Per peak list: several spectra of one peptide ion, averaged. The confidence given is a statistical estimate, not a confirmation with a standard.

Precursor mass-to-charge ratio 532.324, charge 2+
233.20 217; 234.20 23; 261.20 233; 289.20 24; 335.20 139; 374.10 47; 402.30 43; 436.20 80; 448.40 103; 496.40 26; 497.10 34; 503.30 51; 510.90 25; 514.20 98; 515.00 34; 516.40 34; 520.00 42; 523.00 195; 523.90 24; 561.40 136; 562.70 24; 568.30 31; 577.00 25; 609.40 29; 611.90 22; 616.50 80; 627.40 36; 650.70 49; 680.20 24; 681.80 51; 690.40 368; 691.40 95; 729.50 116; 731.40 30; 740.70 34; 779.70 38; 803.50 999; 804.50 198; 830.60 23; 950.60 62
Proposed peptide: LFIELITSK
Posterior probability: 99%
Formula: C51H86N10O14
Protein: Probable ubiquitin carboxyl-terminal hydrolase 2 (ubp2, Q9P3U0)
Protein positions: 686-694
Taxon: Schizosaccharomyces pombe
Explained peaks:
ion	m/z
y7+	803.50
y6+	690.40
b2+	261.20
a2+	233.20
y7+ isotope	804.50
y3+	335.20
y5+	561.40
b6+	729.50
y4+	448.40
y6+ isotope	691.40
b5+	616.50
y8+	950.60
b4+	503.30
y7++	402.30
y2+	234.20
b7+	830.60

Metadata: The sample is from Schizosaccharomyces pombe. Method used for fragmentation: CID. Fragments were measured at unit resolution, so match them within 0.5 m/z.